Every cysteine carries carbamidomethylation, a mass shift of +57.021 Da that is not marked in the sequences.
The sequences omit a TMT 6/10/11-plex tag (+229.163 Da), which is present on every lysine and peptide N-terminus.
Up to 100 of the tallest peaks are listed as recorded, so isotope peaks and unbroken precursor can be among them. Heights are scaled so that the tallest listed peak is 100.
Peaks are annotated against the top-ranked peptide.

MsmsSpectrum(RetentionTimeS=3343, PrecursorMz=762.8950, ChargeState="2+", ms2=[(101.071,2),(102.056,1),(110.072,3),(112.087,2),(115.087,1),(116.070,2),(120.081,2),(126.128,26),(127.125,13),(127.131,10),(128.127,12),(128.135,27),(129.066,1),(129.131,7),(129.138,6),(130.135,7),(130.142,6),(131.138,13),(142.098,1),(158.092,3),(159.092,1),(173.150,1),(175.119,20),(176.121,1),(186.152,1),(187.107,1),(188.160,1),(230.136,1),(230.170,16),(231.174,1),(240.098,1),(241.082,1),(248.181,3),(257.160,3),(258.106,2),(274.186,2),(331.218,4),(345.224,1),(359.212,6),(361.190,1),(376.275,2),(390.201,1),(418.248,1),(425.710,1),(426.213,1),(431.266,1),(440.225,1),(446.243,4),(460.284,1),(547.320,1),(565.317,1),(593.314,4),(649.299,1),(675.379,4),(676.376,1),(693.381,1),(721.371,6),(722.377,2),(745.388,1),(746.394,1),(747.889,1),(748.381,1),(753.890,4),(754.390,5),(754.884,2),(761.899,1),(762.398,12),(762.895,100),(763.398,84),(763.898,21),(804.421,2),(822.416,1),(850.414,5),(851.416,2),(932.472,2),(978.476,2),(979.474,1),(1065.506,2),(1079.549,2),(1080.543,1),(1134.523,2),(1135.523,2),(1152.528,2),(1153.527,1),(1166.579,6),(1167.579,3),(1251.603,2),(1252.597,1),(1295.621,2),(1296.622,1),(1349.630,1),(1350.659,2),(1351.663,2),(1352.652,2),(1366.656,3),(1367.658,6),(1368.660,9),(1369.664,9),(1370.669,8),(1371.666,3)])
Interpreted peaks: [(175.119, "y1"), (274.186, "y2"), (460.284, "y4"), (547.320, "y5"), (675.379, "y6"), (804.421, "y7"), (932.472, "y8"), (1079.549, "y9"), (1166.579, "y10"), (359.212, "b1"), (446.243, "b2"), (593.314, "b3"), (721.371, "b4"), (850.414, "b5"), (978.476, "b6"), (1065.506, "b7"), (1152.528, "b8"), (1251.603, "b9"), (1350.659, "b10"), (158.092, "y1-NH3"), (257.160, "y2-NH3"), (1134.523, "b8-H2O"), (331.218, "a1"), (418.248, "a2"), (565.317, "a3"), (693.381, "a4"), (822.416, "a5"), (753.890, "precursor-H2O++"), (754.390, "precursor-NH3++"), (762.895, "precursor++"), (187.107, "internal SV"), (101.071, "imm. Q"), (102.056, "imm. E"), (112.087, "imm. R-NH3"), (120.081, "imm. F"), (230.170, "tag ion"), (126.128, "reporter ion"), (127.125, "reporter ion"), (127.131, "reporter ion"), (128.127, "reporter ion"), (128.135, "reporter ion"), (129.131, "reporter ion"), (129.138, "reporter ion"), (130.135, "reporter ion"), (130.142, "reporter ion"), (131.138, "reporter ion"), (176.121, "y1 M+1"), (231.174, "tag ion M+1"), (722.377, "b4 M+1"), (763.398, "precursor++ M+1"), (763.898, "precursor++ M+2"), (851.416, "b5 M+1"), (979.474, "b6 M+1"), (1080.543, "y9 M+1"), (1135.523, "b8-H2O M+1"), (1153.527, "b8 M+1"), (1167.579, "y10 M+1"), (1252.597, "b9 M+1"), (1351.663, "b10 M+1")]
ID: ESFQEQSSVVR
Match confidence: high
Lower-ranked matches: none in contention
PTMs: only the fixed ones | Calculated monoisotopic mass: 1523.7783 Da | Error: -1.9 ppm | Explained intensity: 83% | Cleavages seen: 10 of 10 | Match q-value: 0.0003 | Precursor neutral mass: 1523.775 Da | Stretches of unproven order: none

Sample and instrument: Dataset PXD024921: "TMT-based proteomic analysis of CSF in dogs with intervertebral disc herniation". Origin (species): Canis lupus familiaris. Enzyme: trypsin. Analysis was carried out on Q Exactive Plus.